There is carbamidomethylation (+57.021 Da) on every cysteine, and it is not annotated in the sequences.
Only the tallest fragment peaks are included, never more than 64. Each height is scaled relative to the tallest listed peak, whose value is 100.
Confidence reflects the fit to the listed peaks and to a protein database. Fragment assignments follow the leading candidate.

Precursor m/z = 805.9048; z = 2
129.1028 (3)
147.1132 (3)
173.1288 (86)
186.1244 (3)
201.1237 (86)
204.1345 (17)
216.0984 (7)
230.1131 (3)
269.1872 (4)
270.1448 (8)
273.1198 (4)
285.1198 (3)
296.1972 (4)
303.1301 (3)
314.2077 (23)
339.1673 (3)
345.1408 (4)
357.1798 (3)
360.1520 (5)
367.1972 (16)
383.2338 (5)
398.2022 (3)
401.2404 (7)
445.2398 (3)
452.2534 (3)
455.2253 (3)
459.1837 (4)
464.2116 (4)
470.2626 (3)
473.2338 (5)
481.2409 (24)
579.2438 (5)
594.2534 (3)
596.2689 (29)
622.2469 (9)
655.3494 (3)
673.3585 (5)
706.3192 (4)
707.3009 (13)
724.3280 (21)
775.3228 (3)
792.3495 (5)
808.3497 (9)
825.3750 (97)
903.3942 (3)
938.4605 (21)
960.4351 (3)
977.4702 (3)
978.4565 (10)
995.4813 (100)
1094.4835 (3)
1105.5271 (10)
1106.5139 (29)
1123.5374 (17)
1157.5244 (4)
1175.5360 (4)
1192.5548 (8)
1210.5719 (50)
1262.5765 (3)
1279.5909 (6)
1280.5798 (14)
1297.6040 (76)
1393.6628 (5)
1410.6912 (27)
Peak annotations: y1 +K 147.1132 | y2 +G 204.1345 | y3 +Y 367.1972 | y4 +N 481.2409 | y5 +D 596.2689 | y6 +Q 724.3280 | y7 +T 825.3750 | y8 +I 938.4605 | y9 +G 995.4813 | y10 +Q 1123.5374 | y11 +S 1210.5719 | y12 +S 1297.6040 | y13 +L 1410.6912 | b2 +SI 201.1237 | b3 +L 314.2077 | b4 +S 401.2404 | b7 +SQG 673.3585 | y1-H2O 129.1028 | y2-H2O 186.1244 | y4-NH3 464.2116 | y5-NH3 579.2438 | y6-H2O 706.3192 | y6-NH3 707.3009 | y7-NH3 808.3497 | y9-H2O 977.4702 | y9-NH3 978.4565 | y10-H2O 1105.5271 | y10-NH3 1106.5139 | y11-H2O 1192.5548 | y12-H2O 1279.5909 | y12-NH3 1280.5798 | y13-NH3 1393.6628 | b3-H2O 296.1972 | b4-H2O 383.2338 | b5-H2O 470.2626 | a2 173.1288 | int. SQ 216.0984 | int. TQ 230.1131 | int. SQG 273.1198 | int. SSQ-H2O 285.1198 | int. SSQ 303.1301 | int. TQD 345.1408 | int. SSQG 360.1520 | int. TQDN 459.1837
Match: SILSSQGITQDNYGK (55%) or SIISSQGITQDNYGK (40%)
These differ only by I and L, which have the same mass.
Precursor neutral mass: 1609.795 Da

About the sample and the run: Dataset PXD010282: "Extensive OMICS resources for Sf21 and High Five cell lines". Species in the dataset: Spodoptera frugiperda and Trichoplusia ni. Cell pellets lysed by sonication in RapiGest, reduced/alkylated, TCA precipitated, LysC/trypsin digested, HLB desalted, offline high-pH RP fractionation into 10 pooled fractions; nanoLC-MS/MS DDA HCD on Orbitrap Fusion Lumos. Experimental condition: strain: High Five; material: cells; extract: tryptic peptides, high pH reversed-phase prefractionated; method: MaxQuant Andromeda peak list, HCD FTMS. The proteins underwent trypsin digestion. Processing: isotope clusters collapsed and converted to charge 1; other peaks left as measured.